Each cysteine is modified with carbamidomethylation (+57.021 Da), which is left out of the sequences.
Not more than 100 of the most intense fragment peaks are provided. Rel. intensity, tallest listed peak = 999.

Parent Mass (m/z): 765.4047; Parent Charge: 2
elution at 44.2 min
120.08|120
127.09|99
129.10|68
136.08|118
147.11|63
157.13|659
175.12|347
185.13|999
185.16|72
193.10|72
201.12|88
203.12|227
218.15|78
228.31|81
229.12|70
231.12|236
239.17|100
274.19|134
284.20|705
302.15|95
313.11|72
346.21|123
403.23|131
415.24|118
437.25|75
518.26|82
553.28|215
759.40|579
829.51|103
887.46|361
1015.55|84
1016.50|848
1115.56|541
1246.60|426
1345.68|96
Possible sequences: {"LAVMVEQGALDEVR": 0.99}
Elemental formula: C65H112N18O22S; Calculated mass: 1528.7919 Da; Error: +1.9 ppm; Matched intensity: 81%; Backbone bonds with an ion: 10 of 13; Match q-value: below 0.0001; Source protein: tRNA dimethylallyltransferase (miaA, B8GXU1); Taxon: Caulobacter vibrioides; Residues the ladder does not order: L1-A2, G8-L10
Identified fragments: b2 = 185.13; y9 = 1016.50; b3 = 284.20; a2 = 157.13; y7 = 759.40; y10 = 1115.56; y11 = 1246.60; y8 = 887.46; y1 = 175.12; internal VM = 231.12; internal VM-CO = 203.12; y2 = 274.19; y3 = 403.23; b4 = 415.24; y12 = 1345.68; internal AVM = 302.15; internal VE-CO = 201.12; y4 = 518.26; internal VE = 229.12

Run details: Species sampled: Caulobacter vibrioides. The sample: strain: NA1000 derivative; material: cells; extract: anti-FLAG co-immunoprecipitation after formaldehyde crosslinking. Protease: trypsin. For these measurements the instrument was Q Exactive Plus and fragmentation was done by HCD.